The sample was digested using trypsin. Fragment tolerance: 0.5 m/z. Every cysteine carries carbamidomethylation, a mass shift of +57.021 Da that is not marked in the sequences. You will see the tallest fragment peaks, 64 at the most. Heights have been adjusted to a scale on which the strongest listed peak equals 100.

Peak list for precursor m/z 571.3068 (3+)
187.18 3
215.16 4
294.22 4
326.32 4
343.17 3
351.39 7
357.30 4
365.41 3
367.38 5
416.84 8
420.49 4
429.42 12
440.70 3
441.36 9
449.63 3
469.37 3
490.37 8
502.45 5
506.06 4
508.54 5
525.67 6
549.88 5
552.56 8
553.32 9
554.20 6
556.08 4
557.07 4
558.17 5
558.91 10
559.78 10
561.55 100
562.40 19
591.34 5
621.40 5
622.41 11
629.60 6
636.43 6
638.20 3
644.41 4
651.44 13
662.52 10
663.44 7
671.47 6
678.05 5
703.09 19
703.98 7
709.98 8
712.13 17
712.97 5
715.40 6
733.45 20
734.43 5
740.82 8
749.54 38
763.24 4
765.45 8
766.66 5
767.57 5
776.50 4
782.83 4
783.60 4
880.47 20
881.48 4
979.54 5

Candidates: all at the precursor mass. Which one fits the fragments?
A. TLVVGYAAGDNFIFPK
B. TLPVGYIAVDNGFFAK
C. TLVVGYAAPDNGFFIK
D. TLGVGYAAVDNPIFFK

Result: D, TLGVGYAAVDNPIFFK. Per candidate, the matched b and y ions number 10 for A, 6 for B, 7 for C and 18 for D.

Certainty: firm
Annotated peaks: y2 +FK at 294.22; y3 +F at 441.36; y5 +PI at 651.44; y6 +N at 765.45; y7 +D at 880.47; y8 +V at 979.54; y8²⁺ at 490.37; y10²⁺ +AA at 561.55; y12²⁺ +GY at 671.47; y14²⁺ +GV at 749.54; b2 +TL at 215.16; b6 at 591.34; b8 +AA at 733.45; b9²⁺ +V at 416.84; b13²⁺ at 636.43; b14²⁺ +F at 709.98; y10-H2O²⁺ at 552.56; y13-H2O²⁺ at 712.13; b7-H2O at 644.41; b8-H2O at 715.40; a2 at 187.18; b7 or y12-H2O²⁺ at 662.52; b8+i at 734.43; y7+i at 881.48